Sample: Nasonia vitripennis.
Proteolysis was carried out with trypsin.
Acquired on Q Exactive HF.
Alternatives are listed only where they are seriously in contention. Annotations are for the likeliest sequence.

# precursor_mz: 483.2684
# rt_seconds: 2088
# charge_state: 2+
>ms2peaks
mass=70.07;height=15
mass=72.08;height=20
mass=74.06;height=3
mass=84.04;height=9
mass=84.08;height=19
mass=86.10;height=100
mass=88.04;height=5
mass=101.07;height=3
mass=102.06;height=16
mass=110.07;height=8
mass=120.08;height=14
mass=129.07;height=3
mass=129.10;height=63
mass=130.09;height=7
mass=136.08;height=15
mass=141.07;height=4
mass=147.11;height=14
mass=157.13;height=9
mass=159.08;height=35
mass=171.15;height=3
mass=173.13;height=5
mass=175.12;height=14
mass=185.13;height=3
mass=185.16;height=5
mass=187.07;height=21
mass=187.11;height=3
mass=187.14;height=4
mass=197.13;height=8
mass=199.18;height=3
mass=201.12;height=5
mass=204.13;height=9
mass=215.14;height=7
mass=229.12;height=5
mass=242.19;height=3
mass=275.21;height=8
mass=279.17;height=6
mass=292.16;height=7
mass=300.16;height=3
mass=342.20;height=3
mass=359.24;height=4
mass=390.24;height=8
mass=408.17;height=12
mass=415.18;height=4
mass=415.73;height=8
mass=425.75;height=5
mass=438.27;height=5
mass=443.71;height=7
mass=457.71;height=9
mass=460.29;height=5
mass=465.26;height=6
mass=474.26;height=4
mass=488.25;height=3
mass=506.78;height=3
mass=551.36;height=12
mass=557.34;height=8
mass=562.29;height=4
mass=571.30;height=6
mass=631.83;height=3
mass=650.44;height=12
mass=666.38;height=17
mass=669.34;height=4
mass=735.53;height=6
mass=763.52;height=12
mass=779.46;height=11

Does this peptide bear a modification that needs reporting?
No, there is none to report.

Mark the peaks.
y1+ (147.11); y2+ (275.21); y3+ (438.27); y4+ (551.36); y5+ (666.38); y6+ (779.46); y6++ (390.24); y7++ (425.75); b2+ (187.07); b3+ (300.16); b4+ (415.18); y1-H2O+ (129.10); y1-NH3+ (130.09); a1+ (88.04); a2+ (159.08); prec-H2O++ (474.26); internal AL-CO (157.13); internal AL (185.13); internal LD-CO (201.12); internal LD (229.12); internal YK (292.16); internal LDL (342.20); imm. K-NH3 (84.08); imm. L/I (86.10); imm. Y (136.08)

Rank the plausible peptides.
{"DALDLYKK": 0.99}

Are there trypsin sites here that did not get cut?
The enzyme failed to cut after K7, giving a count of 1.

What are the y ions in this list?
y1, y2, y3, y4, y5, y6 and y7.

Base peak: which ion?
The peak at m/z 86.10 belongs to imm. L/I, i.e. the immonium ion of leucine or isoleucine.

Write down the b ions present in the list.
b2, b3 and b4.